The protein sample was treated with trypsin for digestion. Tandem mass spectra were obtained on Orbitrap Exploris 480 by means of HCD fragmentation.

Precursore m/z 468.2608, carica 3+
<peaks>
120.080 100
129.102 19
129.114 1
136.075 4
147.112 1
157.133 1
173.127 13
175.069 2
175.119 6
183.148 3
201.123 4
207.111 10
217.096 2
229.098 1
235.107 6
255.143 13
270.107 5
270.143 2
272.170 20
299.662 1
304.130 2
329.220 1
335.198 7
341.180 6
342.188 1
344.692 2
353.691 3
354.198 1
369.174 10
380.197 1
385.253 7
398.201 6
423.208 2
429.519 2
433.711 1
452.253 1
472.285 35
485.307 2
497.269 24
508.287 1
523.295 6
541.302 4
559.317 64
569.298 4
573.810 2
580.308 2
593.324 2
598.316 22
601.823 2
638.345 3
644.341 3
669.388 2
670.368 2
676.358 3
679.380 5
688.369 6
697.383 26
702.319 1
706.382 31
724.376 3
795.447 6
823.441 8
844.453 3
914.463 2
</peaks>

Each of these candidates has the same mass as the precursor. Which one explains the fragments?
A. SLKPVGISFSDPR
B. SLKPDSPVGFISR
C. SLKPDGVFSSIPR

Final answer: C, SLKPDGVFSSIPR.

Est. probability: 0.99
Fragment annotation:
F immonium	120.08
R immonium	129.11
a2	173.13
int SS	175.07
y1	175.12
b2	201.12
int FS-CO	207.11
int FS-H2O	217.10
int FS	235.11
y2-NH3	255.14
int PDG	270.11
y2	272.17
b6 2+	299.66
b3	329.22
int KPD	341.18
y6-H2O 2+	344.69
y6 2+	353.69
int PDGV	369.17
y3	385.25
int KPDG	398.20
y4	472.29
y5	559.32
b6-H2O	580.31
b6	598.32
y11 2+	601.82
a7	669.39
b7-H2O	679.38
y6-H2O	688.37
b7	697.38
y6	706.38
b8	844.45
b9-NH3	914.46